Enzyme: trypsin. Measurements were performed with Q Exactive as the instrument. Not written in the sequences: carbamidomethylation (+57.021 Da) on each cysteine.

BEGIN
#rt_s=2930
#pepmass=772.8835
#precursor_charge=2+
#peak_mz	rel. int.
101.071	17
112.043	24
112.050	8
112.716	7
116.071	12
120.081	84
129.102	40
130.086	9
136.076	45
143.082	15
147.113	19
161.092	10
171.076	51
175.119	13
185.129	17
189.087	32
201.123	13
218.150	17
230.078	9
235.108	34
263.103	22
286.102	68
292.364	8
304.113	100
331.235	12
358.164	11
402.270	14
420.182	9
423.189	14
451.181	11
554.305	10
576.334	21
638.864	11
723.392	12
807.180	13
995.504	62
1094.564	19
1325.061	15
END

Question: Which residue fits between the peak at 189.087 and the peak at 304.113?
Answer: The distance between the peaks is 115.026, which fits the residue mass of aspartate (D), 115.027.

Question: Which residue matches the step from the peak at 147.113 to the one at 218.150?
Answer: The distance between the peaks is 71.037, which fits the residue mass of alanine (A), 71.037.

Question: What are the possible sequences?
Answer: STDFVGSQFSSALAK (prob. 99%)

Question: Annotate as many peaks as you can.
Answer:
m/z 101.071: Q immonium
m/z 120.081: F immonium
m/z 129.102: y_1-H2O+
m/z 130.086: y_1-NH3+
m/z 147.113: y_1+
m/z 161.092: a_2+
m/z 171.076: b_2-H2O+
m/z 185.129: int AL
m/z 189.087: b_2+
m/z 201.123: y_2-NH3+
m/z 218.150: y_2+
m/z 235.108: int FS
m/z 263.103: int DF
m/z 286.102: b_3-H2O+
m/z 304.113: b_3+
m/z 331.235: y_3+
m/z 402.270: y_4+
m/z 423.189: a_4+
m/z 451.181: b_4+
m/z 576.334: y_6+
m/z 723.392: y_7+
m/z 995.504: y_10+
m/z 1094.564: y_11+

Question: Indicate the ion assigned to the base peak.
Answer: The ion observed at m/z 304.113 is b_3+. It represents the first 3 residues (STD), charge 1+.

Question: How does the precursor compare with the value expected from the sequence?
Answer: Calc. m/z 772.8832, error +0.4 ppm.

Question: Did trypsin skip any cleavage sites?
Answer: No missed cleavages.

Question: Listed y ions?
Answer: y1, y2, y3, y4, y6, y7, y10 and y11.